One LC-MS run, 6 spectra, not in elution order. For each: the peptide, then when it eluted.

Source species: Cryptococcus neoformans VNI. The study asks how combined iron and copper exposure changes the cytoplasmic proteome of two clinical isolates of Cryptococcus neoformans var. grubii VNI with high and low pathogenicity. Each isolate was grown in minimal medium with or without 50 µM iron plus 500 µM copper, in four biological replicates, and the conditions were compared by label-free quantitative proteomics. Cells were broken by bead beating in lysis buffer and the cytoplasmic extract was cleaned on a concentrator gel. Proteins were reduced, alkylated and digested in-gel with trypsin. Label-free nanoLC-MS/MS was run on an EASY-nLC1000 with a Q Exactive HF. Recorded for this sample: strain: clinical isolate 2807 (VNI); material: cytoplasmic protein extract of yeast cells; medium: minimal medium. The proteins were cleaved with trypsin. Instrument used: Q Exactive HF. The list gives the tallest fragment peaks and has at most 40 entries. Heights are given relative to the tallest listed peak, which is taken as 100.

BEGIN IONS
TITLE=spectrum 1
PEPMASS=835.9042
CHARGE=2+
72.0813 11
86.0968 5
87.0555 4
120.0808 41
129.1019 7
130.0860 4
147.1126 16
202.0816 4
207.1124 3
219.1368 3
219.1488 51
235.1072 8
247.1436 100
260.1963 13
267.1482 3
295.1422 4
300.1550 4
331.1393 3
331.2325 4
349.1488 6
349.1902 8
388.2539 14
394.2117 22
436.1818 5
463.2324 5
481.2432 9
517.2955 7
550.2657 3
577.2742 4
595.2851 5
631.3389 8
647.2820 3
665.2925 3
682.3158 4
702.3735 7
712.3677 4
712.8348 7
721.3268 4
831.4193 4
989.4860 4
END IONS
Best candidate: VFFSNSGTEANEGALK - 99%
Identified fragments: immonium V at 72.08, immonium L/I at 86.10, immonium N at 87.06, immonium F at 120.08, y1-18 at 129.10, y1-17 at 130.09, y1 at 147.11, internal SN at 202.08, internal FS-28 at 207.11, a2 at 219.15, internal FS at 235.11, b2 at 247.14, y2 at 260.20, internal FF-28 at 267.15, internal FF at 295.14, internal FSN-18 at 331.14, y3 at 331.23, internal FSN at 349.15, y4 at 388.25, b3 at 394.21, internal FSNS at 436.18, b4-18 at 463.23, b4 at 481.24, y5 at 517.30, b5-18 at 577.27, b5 at 595.29, y6 at 631.34, b6-17 at 665.29, b6 at 682.32, y7 at 702.37, y14^2+ at 712.83, b7-18 at 721.33, y8 at 831.42, y10 at 989.49
RT: 66.5 min

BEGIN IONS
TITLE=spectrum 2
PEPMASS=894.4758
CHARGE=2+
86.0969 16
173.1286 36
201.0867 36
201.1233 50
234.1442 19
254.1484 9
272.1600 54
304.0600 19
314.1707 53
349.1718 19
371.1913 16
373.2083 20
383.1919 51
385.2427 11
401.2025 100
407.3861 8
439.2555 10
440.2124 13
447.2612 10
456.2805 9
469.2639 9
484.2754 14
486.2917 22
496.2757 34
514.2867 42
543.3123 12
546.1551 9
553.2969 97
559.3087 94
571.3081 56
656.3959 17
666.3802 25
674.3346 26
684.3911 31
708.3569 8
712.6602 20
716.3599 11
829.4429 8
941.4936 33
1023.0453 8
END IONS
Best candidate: SIAELGIYPAVDPLDSK - 99%
Identified fragments: immonium L/I at 86.10, a2 at 173.13, internal AE at 201.09, b2 at 201.12, y2 at 234.14, b3-18 at 254.15, b3 at 272.16, internal IAE at 314.17, y3 at 349.17, internal AELG at 371.19, a4 at 373.21, b4-18 at 383.19, b4 at 401.20, internal LGIY at 447.26, a5 at 486.29, b5-18 at 496.28, b5 at 514.29, a6 at 543.31, b6-18 at 553.30, y5 at 559.31, b6 at 571.31, a7 at 656.40, b7-18 at 666.38, y6 at 674.33, b7 at 684.39, b8-18 at 829.44, y9 at 941.49
RT: 114.8 min

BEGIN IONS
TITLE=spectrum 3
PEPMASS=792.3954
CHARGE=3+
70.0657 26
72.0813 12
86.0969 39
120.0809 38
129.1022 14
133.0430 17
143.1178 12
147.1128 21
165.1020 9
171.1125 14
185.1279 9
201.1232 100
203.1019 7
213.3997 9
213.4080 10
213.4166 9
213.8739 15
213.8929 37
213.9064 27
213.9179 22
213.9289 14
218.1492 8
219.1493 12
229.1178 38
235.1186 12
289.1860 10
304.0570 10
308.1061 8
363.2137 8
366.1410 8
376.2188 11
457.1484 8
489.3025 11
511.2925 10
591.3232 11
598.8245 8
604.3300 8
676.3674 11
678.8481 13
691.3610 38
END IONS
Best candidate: DLPHKPTLFFC(cam)GDGVSDLSAAK - 99%
Identified fragments: immonium P at 70.07, immonium V at 72.08, immonium L/I at 86.10, immonium F at 120.08, y1-18 at 129.10, immonium C(cam) at 133.04, y1 at 147.11, a2 at 201.12, y2 at 218.15, b2 at 229.12, internal PH at 235.12, y3 at 289.19, internal FC(cam) at 308.11, internal PHK at 363.21, y4 at 376.22, y5 at 489.30, b5 at 591.32, b10^2+ at 598.82, y6 at 604.33, b11^2+ at 678.85, y7 at 691.36
RT: 89.9 min

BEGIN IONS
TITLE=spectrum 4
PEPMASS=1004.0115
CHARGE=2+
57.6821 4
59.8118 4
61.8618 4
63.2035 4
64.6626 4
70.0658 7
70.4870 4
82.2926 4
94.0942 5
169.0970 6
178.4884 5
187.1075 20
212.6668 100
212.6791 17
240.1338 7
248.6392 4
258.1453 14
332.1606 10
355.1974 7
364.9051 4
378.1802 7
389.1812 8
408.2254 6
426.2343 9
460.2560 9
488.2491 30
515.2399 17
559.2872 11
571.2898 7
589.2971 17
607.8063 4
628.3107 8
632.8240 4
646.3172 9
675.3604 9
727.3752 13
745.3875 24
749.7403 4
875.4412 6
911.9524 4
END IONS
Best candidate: SVAPAYGVPVVLHSDHC(cam)AK - 99%
Identified fragments: immonium P at 70.07, b2-18 at 169.10, b2 at 187.11, b3-18 at 240.13, b3 at 258.15, internal PAY at 332.16, b4 at 355.20, y3 at 378.18, internal PAYG at 389.18, b5-18 at 408.23, b5 at 426.23, internal PAYGV at 488.25, y4 at 515.24, b6-18 at 571.29, b6 at 589.30, b7-18 at 628.31, b7 at 646.32, b8-18 at 727.38, b8 at 745.39, y16^2+ at 875.44
RT: 58.0 min

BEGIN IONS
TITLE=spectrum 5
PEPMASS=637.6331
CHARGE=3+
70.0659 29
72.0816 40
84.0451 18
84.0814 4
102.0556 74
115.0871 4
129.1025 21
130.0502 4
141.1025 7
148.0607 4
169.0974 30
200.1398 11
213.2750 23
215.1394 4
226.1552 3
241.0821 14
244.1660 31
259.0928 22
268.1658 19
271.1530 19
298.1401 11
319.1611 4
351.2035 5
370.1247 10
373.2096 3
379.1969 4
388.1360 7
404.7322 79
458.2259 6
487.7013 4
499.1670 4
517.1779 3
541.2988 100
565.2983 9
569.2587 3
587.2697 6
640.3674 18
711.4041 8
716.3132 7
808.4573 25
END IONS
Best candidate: AKEEEEEEEPAVPAEPK - 99%
Identified fragments: immonium P at 70.07, immonium V at 72.08, immonium E-18 at 84.05, immonium K-17 at 84.08, immonium E at 102.06, y1-18 at 129.10, internal PA-28 at 141.10, internal PA at 169.10, b2 at 200.14, y2-18 at 226.16, internal EE-18 at 241.08, y2 at 244.17, internal EE at 259.09, internal PAV at 268.17, y5^2+ at 271.15, internal EPA at 298.14, internal EEE-18 at 370.12, y3 at 373.21, internal EEE at 388.14, y8^2+ at 404.73, b4 at 458.23, b8^2+ at 487.70, internal EEEE at 517.18, y5 at 541.30, internal PAVPAE at 565.30, b5-18 at 569.26, b5 at 587.27, y6 at 640.37, y7 at 711.40, b6 at 716.31, y8 at 808.46
RT: 37.6 min

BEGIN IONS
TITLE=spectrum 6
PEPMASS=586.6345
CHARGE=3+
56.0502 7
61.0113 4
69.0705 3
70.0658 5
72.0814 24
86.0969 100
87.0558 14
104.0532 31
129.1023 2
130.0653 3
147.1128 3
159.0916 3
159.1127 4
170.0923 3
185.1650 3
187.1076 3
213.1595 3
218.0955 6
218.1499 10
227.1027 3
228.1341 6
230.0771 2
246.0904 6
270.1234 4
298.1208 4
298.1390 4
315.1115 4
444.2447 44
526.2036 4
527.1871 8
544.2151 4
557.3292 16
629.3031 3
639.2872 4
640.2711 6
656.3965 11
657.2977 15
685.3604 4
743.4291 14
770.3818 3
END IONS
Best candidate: QWGGDIINMSVIPEAK - 99%
Identified fragments: immonium P at 70.07, immonium V at 72.08, immonium L/I at 86.10, immonium N at 87.06, immonium M at 104.05, y1-18 at 129.10, y1 at 147.11, immonium W at 159.09, internal SV-28 at 159.11, internal VI-28 at 185.17, internal SV at 187.11, internal VI at 213.16, internal NM-28 at 218.10, y2 at 218.15, internal PE at 227.10, internal IN at 228.13, internal GGD at 230.08, internal NM at 246.09, b2-17 at 298.12, internal PEA at 298.14, y4 at 444.24, b5-18 at 526.20, b5-17 at 527.19, b5 at 544.22, y5 at 557.33, a6 at 629.30, b6-18 at 639.29, b6-17 at 640.27, y6 at 656.40, b6 at 657.30, y13-17^2+ at 685.36, y7 at 743.43, b7 at 770.38
RT: 112.7 min